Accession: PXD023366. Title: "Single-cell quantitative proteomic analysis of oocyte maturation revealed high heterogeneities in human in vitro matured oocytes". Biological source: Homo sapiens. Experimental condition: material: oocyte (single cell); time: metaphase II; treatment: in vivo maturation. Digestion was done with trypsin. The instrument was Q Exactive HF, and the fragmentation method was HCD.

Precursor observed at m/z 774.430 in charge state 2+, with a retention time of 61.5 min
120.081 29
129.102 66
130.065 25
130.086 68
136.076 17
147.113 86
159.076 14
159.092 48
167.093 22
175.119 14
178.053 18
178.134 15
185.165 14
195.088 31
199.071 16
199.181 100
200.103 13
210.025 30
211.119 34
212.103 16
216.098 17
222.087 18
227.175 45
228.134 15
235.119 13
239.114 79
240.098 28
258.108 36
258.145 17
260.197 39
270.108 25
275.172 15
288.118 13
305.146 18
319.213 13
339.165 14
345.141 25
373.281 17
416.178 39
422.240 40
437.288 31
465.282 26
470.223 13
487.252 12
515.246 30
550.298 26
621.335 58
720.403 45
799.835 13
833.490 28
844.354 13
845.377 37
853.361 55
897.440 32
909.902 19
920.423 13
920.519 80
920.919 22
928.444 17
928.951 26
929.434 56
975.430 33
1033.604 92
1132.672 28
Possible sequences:
* ASEQVLSLVAQFQK (99%)
Modified residues: none
Chemical formula: C69H114N18O22
Theoretical neutral mass: 1546.8355 Da
Intensity explained: 42%
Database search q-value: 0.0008
Protein match: Malonyl-CoA decarboxylase, mitochondrial (MLYCD, O95822)
Organism: Homo sapiens
Measured neutral mass: 1546.845 Da
Residues whose order the peaks leave open: A1-S2
Identified fragments:
120.081 29 Imm-F
129.102 66 y1-H2O+
130.065 25 ?
130.086 68 y1-NH3+
136.076 17 ?
147.113 86 y1+
159.076 14 b2+
159.092 48 ?
167.093 22 ?
175.119 14 ?
178.053 18 ?
178.134 15 ?
185.165 14 ?
195.088 31 ?
199.071 16 ?
199.181 100 ?
200.103 13 ?
210.025 30 ?
211.119 34 ?
212.103 16 ?
216.098 17 ?
222.087 18 ?
227.175 45 ?
228.134 15 ?
235.119 13 ?
239.114 79 ?
240.098 28 ?
258.108 36 ?
258.145 17 y2-NH3+
260.197 39 ?
270.108 25 b3-H2O+
275.172 15 y2+
288.118 13 b3+
305.146 18 ?
319.213 13 ?
339.165 14 ?
345.141 25 internal-SEQ
373.281 17 ?
416.178 39 b4+
422.240 40 y3+
437.288 31 ?
465.282 26 ?
470.223 13 ?
487.252 12 a5+
515.246 30 b5+
550.298 26 y4+
621.335 58 y5+
720.403 45 y6+
799.835 13 ?
833.490 28 y7+
844.354 13 ?
845.377 37 ?
853.361 55 ?
897.440 32 ?
909.902 19 ?
920.423 13 ?
920.519 80 y8+
920.919 22 ?
928.444 17 ?
928.951 26 ?
929.434 56 ?
975.430 33 ?
1033.604 92 y9+
1132.672 28 y10+